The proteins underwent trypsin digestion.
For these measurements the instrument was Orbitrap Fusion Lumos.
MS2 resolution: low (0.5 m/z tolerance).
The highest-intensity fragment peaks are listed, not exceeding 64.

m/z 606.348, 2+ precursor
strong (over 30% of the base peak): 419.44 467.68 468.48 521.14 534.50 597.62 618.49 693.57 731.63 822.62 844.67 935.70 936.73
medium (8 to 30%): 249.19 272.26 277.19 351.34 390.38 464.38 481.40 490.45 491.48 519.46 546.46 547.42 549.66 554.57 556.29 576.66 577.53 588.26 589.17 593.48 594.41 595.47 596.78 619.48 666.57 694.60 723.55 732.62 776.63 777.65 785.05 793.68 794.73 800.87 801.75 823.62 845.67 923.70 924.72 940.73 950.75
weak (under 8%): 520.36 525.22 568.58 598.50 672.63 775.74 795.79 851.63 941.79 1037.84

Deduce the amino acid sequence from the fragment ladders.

The precursor, m/z 606.348 with charge state 2+, has neutral mass 1210.681 Da.

We read the y series from the C-terminus, starting from water plus a proton (19.018):
y2 272.26: +253.24 = a gap consistent with P + R
y3 419.44: +147.18 = F
y4 490.45: +71.01 = A
y5 618.49: +128.04 = K/Q
y6 731.63: +113.14 = L/I
y7 844.67: +113.04 = L/I
What remains between the final y ion and the whole peptide (MH+)? 367.02 = a gap, left open

In the b series, reading runs from the N-terminus and begins at a proton (1.007):
b? 481.40: +480.39 = a gap, left open
b? 594.41: +113.01 = L/I
b? 793.68: +199.27 = a gap consistent with A + K/Q
b? 940.73: +147.05 = F
b? 1037.84: +97.11 = P
From the final b ion to the full peptide (MH+, water subtracted): 155.84 = R

These singly charged ions give only part of the sequence: {367.02}LL(K/Q)AFPR. I and L are not distinguished.

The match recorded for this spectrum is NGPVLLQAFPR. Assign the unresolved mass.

367.02: NGPV, 367.186 by calculation
Calculated mass 1210.682 Da; observed 1210.681 Da.

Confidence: 99%
Fragment ions: 272.26 y2; 351.34 b4-NH3; 419.44 y3; 464.38 b5-NH3; 481.40 b5; 490.45 y4; 521.14 y9++; 549.66 y10++; 594.41 b6; 597.62 p-H2O++; 618.49 y5; 619.48 y5 M+1; 731.63 y6; 732.62 y6 M+1; 775.74 b8-H2O; 776.63 b8-NH3; 777.65 b8-NH3 M+1; 793.68 b8; 794.73 b8 M+1; 844.67 y7; 845.67 y7 M+1; 923.70 b9-NH3; 924.72 b9-NH3 M+1; 940.73 b9; 941.79 b9 M+1; 1037.84 b10